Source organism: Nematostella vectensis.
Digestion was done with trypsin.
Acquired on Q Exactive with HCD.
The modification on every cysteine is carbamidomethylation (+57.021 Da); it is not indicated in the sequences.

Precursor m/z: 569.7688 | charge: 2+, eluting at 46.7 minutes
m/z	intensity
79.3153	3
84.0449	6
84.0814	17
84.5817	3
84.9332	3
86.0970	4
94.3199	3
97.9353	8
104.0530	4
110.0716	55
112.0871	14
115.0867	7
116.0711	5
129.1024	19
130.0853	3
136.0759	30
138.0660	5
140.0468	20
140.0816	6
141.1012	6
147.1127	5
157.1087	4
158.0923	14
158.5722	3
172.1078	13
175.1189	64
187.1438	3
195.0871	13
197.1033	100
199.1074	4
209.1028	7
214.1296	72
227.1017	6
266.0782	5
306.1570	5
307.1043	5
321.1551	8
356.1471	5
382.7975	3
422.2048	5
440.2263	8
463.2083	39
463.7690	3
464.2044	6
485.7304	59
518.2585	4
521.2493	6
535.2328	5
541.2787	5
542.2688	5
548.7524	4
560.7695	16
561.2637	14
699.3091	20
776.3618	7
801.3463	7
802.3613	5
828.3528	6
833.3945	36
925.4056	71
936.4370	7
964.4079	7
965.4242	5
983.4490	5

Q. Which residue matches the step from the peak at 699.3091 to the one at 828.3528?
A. With a residue mass of 129.0426, glutamate (E) matches the gap of 129.0437.

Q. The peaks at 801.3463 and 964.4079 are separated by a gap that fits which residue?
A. Peak-to-peak difference 163.0616; matches tyrosine (Y), residue mass 163.0633.

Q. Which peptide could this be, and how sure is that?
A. GRPEEMTYR
Match probability: 0.99
Also possible: none found

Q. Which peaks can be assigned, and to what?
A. E-H2O immonium at 84.0449; M immonium at 104.0530; R-NH3 immonium at 112.0871; Y immonium at 136.0759; y1-H2O at 157.1087; y1-NH3 at 158.0923; y1 at 175.1189; b2-NH3 at 197.1033; internal PE-CO at 199.1074; b2 at 214.1296; internal PE at 227.1017; y2-NH3 at 321.1551; internal PEE at 356.1471; y3-NH3 at 422.2048; b4 at 440.2263; y7^2+ at 463.2083; p-H2O^2+ at 560.7695; p-NH3^2+ at 561.2637; y5 at 699.3091; b7 at 801.3463; y6 at 828.3528; y7 at 925.4056; b8 at 964.4079

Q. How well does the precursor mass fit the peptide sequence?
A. The error is -0.6 ppm relative to the theoretical m/z of 569.7691.

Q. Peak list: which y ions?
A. y1, y5, y6 and y7.